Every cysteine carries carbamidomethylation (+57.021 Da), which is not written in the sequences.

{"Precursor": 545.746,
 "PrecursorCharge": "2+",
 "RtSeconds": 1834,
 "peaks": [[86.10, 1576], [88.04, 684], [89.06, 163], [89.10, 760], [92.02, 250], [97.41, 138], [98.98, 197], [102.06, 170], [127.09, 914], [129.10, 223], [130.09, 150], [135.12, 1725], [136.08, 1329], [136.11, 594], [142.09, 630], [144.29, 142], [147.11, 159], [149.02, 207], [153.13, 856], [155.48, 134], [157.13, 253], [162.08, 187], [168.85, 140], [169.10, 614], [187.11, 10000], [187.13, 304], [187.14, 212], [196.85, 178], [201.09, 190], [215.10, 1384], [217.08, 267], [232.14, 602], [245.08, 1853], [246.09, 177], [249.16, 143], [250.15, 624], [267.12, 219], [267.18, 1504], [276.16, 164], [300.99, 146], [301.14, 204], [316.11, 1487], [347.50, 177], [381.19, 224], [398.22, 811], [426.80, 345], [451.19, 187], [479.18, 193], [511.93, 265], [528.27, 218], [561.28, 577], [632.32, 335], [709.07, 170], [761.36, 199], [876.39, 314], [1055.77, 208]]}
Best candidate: DVDEAYMNK(+6)
Match confidence: near certain, 99%
Not ruled out: none in contention
Modifications: a heavy SILAC label on K9
Elemental formula: C39[13C]6H69N11O18S
Calculated monoisotopic mass: 1089.4744 Da
Share of listed intensity explained: 71%
Backbone bonds with an ion: 7 of 8
Protein match: Keratin, type II cytoskeletal 8 (Krt8, P11679)
Measured neutral mass: 1089.477 Da
Peaks accounted for: 88.04: a1, 102.06: E immonium, 135.12: y1-18, 136.08: Y immonium, 136.11: y1-17, 153.13: y1, 187.11: a2, 201.09: internal EA, 215.10: b2, 217.08: internal DE-28, 245.08: internal DE, 246.09: internal MN, 249.16: y2-18, 250.15: y2-17, 267.18: y2, 316.11: internal DEA, 381.19: y3-17, 398.22: y3, 479.18: internal DEAY, 561.28: y4, 632.32: y5, 761.36: y6, 876.39: y7

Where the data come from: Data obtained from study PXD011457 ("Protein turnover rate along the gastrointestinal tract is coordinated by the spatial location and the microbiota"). Species: Mus musculus. Peptides were generated by digestion with trypsin. MS2 fragmentation method: HCD.